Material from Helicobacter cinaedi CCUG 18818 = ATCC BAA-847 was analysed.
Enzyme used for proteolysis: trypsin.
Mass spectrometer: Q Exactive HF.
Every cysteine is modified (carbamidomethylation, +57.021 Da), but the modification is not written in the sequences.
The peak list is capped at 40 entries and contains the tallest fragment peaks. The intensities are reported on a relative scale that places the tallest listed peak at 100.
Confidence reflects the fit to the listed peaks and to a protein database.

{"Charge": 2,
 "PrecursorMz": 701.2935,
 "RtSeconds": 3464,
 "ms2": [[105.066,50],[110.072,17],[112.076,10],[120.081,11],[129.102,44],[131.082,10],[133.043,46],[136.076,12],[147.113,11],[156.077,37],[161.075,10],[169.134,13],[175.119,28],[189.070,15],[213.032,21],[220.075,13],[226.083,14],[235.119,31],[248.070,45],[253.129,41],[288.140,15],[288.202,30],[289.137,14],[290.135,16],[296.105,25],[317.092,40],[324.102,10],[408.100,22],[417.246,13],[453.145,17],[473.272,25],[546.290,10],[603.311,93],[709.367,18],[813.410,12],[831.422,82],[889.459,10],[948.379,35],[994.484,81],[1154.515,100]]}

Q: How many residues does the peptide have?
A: Its length is 11 residues.

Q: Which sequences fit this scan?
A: SCCYEVGEEIR
Estimated probability: 0.99

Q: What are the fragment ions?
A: 133.04 = immonium C(cam), 136.08 = immonium Y, 175.12 = y1+, 220.08 = a2+, 248.07 = b2+, 288.20 = y2+, 296.11 = internal CY-CO, 324.10 = internal CY, 408.10 = b3+, 417.25 = y3+, 453.15 = internal CYE, 546.29 = y4+, 603.31 = y5+, 813.41 = y7-H2O+, 831.42 = y7+, 994.48 = y8+, 1154.52 = y9+

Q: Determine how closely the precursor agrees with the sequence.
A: Compared with the calculated m/z (701.2923), the error amounts to +1.7 ppm.

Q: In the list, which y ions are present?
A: y1, y2, y3, y4, y5, y7, y8 and y9.

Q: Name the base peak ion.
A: The peak at m/z 1154.515 is y9+: the last 9 residues (CYEVGEEIR), charge 1+.